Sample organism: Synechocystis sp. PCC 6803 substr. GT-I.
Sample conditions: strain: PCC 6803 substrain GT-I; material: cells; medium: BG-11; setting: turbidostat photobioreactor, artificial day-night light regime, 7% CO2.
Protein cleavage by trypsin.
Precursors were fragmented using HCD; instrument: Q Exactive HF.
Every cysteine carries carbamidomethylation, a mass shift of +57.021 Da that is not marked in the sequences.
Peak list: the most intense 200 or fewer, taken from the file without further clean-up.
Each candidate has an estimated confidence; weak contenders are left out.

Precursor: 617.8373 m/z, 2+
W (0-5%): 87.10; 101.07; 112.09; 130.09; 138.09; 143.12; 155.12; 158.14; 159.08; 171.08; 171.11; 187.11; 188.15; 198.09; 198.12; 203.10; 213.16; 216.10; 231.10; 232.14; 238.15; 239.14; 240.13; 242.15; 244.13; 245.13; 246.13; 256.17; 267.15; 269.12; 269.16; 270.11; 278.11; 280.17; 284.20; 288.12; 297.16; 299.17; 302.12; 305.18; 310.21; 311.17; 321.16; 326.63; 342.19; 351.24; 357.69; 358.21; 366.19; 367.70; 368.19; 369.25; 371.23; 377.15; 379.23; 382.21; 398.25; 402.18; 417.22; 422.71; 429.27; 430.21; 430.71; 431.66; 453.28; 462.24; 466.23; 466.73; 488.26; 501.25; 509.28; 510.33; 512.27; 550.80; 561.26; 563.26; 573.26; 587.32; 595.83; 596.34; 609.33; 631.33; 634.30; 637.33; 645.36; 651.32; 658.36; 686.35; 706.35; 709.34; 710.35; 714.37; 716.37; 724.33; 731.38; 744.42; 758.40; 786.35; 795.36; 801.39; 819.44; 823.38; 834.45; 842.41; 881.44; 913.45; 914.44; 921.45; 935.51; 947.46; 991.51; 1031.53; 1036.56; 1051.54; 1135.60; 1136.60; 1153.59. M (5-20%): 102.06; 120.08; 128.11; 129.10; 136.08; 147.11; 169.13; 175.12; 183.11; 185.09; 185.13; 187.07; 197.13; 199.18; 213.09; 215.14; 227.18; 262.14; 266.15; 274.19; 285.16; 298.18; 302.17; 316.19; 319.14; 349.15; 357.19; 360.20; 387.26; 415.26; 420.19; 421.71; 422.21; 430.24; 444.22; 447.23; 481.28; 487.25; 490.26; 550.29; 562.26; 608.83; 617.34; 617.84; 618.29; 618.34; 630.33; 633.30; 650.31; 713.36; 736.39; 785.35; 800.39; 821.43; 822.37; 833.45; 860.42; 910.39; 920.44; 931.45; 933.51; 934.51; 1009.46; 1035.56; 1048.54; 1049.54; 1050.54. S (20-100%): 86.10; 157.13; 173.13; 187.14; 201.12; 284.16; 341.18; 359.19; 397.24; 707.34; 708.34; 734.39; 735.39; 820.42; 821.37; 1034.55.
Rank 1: VTTIIGYGAPN[Deamidated]K
Estimated probability: 99%
Elemental formula: C56H91N13O18 | Bonds covered: 10 of 11 | Species: Synechocystis sp. | Precursor neutral mass: 1233.660 Da | Order not shown by the fragments: G8-A9
Fragment assignments:
imm(L/I) 86.10
imm(L/I) iso1 87.10
y(1)-H2O 129.10
y(1)-NH3 130.09
imm(Y) 136.08
int(IG-CO) 143.12
y(1) 147.11
int(IG) 171.11
a(2) 173.13
b(2)-H2O 183.11
int(PN[Deamidated]-CO) 185.09
int(TI-CO) 187.14
int(TI-CO) iso1 188.15
int(TI-H2O) 197.13
int(II-CO) 199.18
b(2) 201.12
int(TT) 203.10
int(PN[Deamidated]) 213.09
int(TI) 215.14
int(II) 227.18
y(2)-H2O 244.13
y(2) 262.14
int(GYG) 278.11
b(3)-H2O 284.16
int(IIG) 284.20
b(3)-H2O iso1 285.16
int(TTI-H2O) 298.18
b(3) 302.17
int(TTI) 316.19
y(3)-H2O 341.18
y(3)-H2O iso1 342.19
int(GYGA) 349.15
y(3) 359.19
y(3) iso1 360.20
a(4) 387.26
b(4)-H2O 397.24
b(4)-H2O iso1 398.25
b(4) 415.26
int(TTII) 429.27
y(5) 487.25
y(5) iso1 488.26
b(5)-H2O 510.33
parent-H2O++ 608.83
parent-H2O++ iso1 609.33
parent++ 617.84
parent++ iso1 618.34
y(6) 650.31
y(6) iso1 651.32
y(7) 707.34
y(7) iso1 708.34
y(7) iso2 709.34
y(7) iso3 710.35
y(8) 820.42
y(9) 933.51
y(9) iso1 934.51
y(9) iso2 935.51
y(10) 1034.55
y(10) iso1 1035.56
y(10) iso2 1036.56
y(11) 1135.60
y(11) iso1 1136.60